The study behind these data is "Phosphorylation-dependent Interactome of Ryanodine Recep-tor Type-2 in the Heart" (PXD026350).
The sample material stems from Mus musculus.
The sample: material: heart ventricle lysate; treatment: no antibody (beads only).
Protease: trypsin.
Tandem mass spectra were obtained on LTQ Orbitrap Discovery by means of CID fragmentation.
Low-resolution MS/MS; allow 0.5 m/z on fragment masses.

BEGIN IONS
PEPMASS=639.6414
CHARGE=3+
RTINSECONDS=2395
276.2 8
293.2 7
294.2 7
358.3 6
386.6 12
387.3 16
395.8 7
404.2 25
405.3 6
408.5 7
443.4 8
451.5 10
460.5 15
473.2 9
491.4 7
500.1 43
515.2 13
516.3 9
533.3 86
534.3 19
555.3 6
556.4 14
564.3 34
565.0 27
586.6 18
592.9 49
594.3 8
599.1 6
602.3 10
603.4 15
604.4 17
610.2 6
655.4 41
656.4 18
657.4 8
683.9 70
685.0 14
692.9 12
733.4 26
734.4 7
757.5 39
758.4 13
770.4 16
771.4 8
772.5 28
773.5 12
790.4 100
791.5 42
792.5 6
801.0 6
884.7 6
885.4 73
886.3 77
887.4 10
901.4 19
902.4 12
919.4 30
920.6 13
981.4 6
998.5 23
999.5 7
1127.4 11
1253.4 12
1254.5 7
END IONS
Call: (+57.02)-LEQQVDDLEGSLEQEK (confidence 70%); LE(+57.02)QQVDDLEGSLEQEK (confidence 5%)
The peaks do not settle the modification site.
Peak labels, taking the likeliest candidate: y2 +EK (276.2), y3 +Q (404.2), y4 +E (533.3), y6 +SL (733.4), y7 +G (790.4), y7 2+ (395.8), y8 +E (919.4), y8 2+ (460.5), b4 (556.4), b5 +V (655.4), b6 +D (770.4), b7 +D (885.4), b7 2+ (443.4), b8 +L (998.5), b8 2+ (500.1), b9 2+ +E (564.3), b10 2+ +G (592.9), b12 2+ +SL (692.9), b13 2+ +E (757.5), b15 2+ +QE (886.3), y4-H2O (515.2), y8-H2O (901.4), b8-NH3 (981.4), b9-H2O 2+ (555.3), b12-H2O 2+ (683.9), y3 M+1 (405.3), y4 M+1 (534.3), b5 M+1 (656.4), y6 M+1 (734.4), b6 M+1 (771.4), y7 M+1 (791.5), y8-H2O M+1 (902.4), y8 M+1 (920.6), b8 M+1 (999.5)